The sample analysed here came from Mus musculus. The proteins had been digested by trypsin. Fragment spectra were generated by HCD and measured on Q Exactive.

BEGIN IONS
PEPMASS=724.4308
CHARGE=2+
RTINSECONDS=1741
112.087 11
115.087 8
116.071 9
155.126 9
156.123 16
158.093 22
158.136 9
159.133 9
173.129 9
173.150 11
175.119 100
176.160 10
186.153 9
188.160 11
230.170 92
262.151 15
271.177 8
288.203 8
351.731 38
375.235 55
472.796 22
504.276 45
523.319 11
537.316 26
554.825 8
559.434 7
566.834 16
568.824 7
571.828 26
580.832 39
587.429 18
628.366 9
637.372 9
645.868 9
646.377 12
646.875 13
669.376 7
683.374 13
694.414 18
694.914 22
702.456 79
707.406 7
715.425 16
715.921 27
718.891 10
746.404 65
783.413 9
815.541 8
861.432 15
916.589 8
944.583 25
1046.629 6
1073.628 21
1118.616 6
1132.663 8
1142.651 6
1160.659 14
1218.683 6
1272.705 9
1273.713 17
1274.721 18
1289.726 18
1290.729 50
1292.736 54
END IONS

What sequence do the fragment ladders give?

The precursor has m/z 724.4308 and charge 2+, which gives a neutral mass of 1446.847 Da.

y series from the C-terminal end, starting value H2O + H+ (19.018):
y1 175.119: +156.101 = R
y2 288.203: +113.084 = L/I
y3 375.235: +87.032 = S
y4 504.276: +129.041 = E
y6 746.404: +242.128 = perhaps E + L/I (order unknown)
y7 861.432: +115.028 = D
Step from the last y ion to MH+: 586.42 = K(+229.16) with the terminal +229.16

The b ladder begins at 1.007 (a proton) and is read from the N-terminus:
b1 587.429: +586.422 = K(+229.16) with the terminal +229.16
b2 702.456: +115.027 = D
b3 815.541: +113.085 = L/I
b4 944.583: +129.042 = E
b5 1073.628: +129.045 = E
b6 1160.659: +87.031 = S
Step from the final b ion to the whole peptide (MH+ - H2O): 269.18 = perhaps L/I + R (order unknown)

With a calculated mass of 1446.845 Da, [+229.1629]-K[+229.1629]DLEESIR is the matched peptide. The mass differences alone cannot distinguish L from I.

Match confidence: 0.99
Assignments:
| m/z | ion |
|---|---|
| 112.087 | R-NH3 immonium |
| 158.093 | y1-NH3 |
| 175.119 | y1 |
| 230.170 | cleaved tag |
| 271.177 | y2-NH3 |
| 288.203 | y2 |
| 375.235 | y3 |
| 472.796 | b4++ |
| 504.276 | y4 |
| 537.316 | b5++ |
| 559.434 | a1 |
| 571.828 | b6-H2O++ |
| 580.832 | b6++ |
| 587.429 | b1 |
| 628.366 | b7-H2O++ |
| 637.372 | b7++ |
| 702.456 | b2 |
| 715.425 | p-H2O++ |
| 715.921 | p-NH3++ |
| 746.404 | y6 |
| 815.541 | b3 |
| 861.432 | y7 |
| 916.589 | a4 |
| 944.583 | b4 |
| 1073.628 | b5 |
| 1132.663 | a6 |
| 1142.651 | b6-H2O |
| 1160.659 | b6 |